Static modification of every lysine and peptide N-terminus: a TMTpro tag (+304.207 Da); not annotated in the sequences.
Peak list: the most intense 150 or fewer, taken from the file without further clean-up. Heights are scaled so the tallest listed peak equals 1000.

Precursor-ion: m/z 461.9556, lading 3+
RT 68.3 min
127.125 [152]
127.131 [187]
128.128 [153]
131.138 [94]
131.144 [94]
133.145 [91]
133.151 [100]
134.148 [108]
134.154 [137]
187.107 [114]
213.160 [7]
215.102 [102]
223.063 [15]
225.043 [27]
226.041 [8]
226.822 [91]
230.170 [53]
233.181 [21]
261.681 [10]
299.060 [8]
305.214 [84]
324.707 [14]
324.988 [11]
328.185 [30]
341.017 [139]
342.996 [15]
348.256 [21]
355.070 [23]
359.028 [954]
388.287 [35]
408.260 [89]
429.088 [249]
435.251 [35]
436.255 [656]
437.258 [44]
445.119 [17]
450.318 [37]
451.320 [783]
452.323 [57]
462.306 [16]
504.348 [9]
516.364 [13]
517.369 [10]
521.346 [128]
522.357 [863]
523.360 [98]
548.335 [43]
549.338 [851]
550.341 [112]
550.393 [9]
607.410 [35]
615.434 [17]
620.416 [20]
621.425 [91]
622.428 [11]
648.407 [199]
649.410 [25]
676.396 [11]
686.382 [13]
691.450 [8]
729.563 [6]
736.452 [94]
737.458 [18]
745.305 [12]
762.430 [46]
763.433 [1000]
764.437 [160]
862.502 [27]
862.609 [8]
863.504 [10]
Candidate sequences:
#1 MIVDVAK - weak, 50%
#2 MLVDVAK - weak, 50%
Neutral mass: 1382.845 Da
Matched peaks (top candidate):
m/z 451.320: y1
m/z 522.357: y2
m/z 261.681: y2(2+)
m/z 621.425: y3
m/z 736.452: y4
m/z 436.255: b1
m/z 549.338: b2
m/z 648.407: b3
m/z 763.433: b4
m/z 862.502: b5
m/z 504.348: y2-H2O
m/z 408.260: a1
m/z 521.346: a2
m/z 620.416: a3
m/z 187.107: internal VD-CO
m/z 213.160: internal IV
m/z 215.102: internal VD
m/z 328.185: internal IVD
m/z 305.214: whole tag
m/z 127.125: reporter
m/z 127.131: reporter
m/z 128.128: reporter
m/z 131.138: reporter
m/z 131.144: reporter
m/z 133.145: reporter
m/z 133.151: reporter
m/z 134.148: reporter
m/z 134.154: reporter
m/z 437.258: b1+i
m/z 452.323: y1+i
m/z 523.360: y2+i
m/z 550.341: b2+i
m/z 622.428: y3+i
m/z 649.410: b3+i
m/z 737.458: y4+i
m/z 764.437: b4+i
m/z 863.504: b5+i

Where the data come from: Sample source (organism): Bdellovibrio bacteriovorus HD100. Digestion was done with trypsin. Spectra were acquired on Orbitrap Fusion Lumos.